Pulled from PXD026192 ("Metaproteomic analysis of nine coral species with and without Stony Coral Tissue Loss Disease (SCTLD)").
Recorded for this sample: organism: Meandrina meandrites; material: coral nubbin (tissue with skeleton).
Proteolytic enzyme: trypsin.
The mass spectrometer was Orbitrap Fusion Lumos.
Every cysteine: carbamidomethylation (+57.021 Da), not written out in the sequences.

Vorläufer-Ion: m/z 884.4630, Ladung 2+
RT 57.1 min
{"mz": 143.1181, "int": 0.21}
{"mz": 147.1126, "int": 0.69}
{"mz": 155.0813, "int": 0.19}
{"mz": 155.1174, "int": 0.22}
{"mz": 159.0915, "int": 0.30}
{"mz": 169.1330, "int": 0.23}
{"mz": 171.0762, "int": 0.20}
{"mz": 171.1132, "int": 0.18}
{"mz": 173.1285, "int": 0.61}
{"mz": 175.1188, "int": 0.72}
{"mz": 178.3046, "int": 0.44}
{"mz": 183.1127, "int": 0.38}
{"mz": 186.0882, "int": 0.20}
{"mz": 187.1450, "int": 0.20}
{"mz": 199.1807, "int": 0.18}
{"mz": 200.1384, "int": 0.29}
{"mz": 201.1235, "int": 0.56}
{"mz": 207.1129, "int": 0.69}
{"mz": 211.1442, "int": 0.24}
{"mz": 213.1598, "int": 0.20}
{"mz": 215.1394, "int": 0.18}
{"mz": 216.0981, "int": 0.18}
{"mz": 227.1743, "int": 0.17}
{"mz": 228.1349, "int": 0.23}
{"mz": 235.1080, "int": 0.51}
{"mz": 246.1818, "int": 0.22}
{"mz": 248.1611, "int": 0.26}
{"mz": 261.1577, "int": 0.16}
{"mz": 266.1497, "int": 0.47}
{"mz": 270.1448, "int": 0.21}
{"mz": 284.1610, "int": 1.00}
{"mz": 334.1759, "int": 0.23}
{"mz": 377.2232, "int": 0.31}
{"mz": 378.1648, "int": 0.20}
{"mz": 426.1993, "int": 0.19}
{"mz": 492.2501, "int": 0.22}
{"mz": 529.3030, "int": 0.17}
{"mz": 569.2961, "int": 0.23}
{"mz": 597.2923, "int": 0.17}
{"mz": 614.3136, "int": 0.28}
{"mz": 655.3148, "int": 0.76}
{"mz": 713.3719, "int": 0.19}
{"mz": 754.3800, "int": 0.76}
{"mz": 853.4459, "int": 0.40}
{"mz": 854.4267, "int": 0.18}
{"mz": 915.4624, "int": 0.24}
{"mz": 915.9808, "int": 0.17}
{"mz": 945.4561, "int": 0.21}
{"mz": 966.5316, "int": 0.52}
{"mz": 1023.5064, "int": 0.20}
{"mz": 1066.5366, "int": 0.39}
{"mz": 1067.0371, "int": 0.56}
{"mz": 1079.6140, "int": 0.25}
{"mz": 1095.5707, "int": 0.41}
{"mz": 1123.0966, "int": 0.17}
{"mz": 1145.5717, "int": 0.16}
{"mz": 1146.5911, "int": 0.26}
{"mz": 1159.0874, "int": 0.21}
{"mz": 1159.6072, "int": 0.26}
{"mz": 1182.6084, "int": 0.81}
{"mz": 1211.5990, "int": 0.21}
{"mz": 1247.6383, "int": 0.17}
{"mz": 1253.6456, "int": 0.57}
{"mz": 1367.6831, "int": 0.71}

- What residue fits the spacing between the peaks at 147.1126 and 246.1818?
  Between the peaks lies a gap of 99.0692, matching valine (V), for which the residue mass is 99.0684.

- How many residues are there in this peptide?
  It has 16 residues.

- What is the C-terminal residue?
  That is lysine (K).

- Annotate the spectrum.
  147.1126 is y(1); 246.1818 is y(2); 377.2232 is y(3); 492.2501 is y(4); 655.3148 is y(5); 754.3800 is y(6); 853.4459 is y(7); 966.5316 is y(8); 1095.5707 is y(9); 1182.6084 is y(10); 1253.6456 is y(11); 1367.6831 is y(12); 201.1235 is b(2); 183.1127 is b(2)-H2O; 284.1610 is b(3)-H2O; 569.2961 is b(6)-NH3; 173.1285 is a(2); 186.0882 is int NA; 213.1598 is int LV; 378.1648 is int VYD

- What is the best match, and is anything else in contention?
    LSTVNASELVVYDMVK | high

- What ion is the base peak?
  You are looking at b(3)-H2O at m/z 284.1610, which corresponds to the first 3 residues (LST), charge 1+ after loss of water.

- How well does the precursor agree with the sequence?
  The theoretical m/z is 884.4635, which gives an error of -0.6 ppm.

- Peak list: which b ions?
  b2.